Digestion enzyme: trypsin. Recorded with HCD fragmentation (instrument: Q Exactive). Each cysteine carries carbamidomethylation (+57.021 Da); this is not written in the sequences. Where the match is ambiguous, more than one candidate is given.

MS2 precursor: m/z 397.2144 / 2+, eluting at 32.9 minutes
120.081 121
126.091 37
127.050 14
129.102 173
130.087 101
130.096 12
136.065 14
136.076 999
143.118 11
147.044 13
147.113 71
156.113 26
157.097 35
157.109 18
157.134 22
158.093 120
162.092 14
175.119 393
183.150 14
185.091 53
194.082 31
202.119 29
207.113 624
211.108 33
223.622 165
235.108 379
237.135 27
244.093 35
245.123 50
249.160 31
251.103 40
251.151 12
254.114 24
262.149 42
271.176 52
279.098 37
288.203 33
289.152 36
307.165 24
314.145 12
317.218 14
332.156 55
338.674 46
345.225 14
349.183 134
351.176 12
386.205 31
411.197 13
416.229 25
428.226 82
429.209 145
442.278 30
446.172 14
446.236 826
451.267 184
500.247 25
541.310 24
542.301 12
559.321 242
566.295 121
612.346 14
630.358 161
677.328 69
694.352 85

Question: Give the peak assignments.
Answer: [(175.12, "y1 +R"), (262.15, "y2 +S"), (349.18, "y3 +S"), (446.24, "y4 +P"), (223.62, "y4++"), (559.32, "y5 +L"), (630.36, "y6 +A"), (235.11, "b2 +YA"), (157.11, "y1-H2O"), (158.09, "y1-NH3"), (245.12, "y2-NH3"), (332.16, "y3-NH3"), (428.23, "y4-H2O"), (429.21, "y4-NH3"), (541.31, "y5-H2O"), (612.35, "y6-H2O"), (307.17, "y6-NH3++"), (207.11, "a2"), (157.10, "int(PS-CO)"), (185.09, "int(PS)"), (136.08, "imm(Y)")]

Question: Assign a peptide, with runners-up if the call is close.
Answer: YALPSSR - confident, 99%

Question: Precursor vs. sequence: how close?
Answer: Error in ppm: +1.6 (calculated m/z 397.2138).

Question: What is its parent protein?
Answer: ATP-dependent Clp protease proteolytic subunit 1 (clpP1, Q73M38), residues 114 to 120.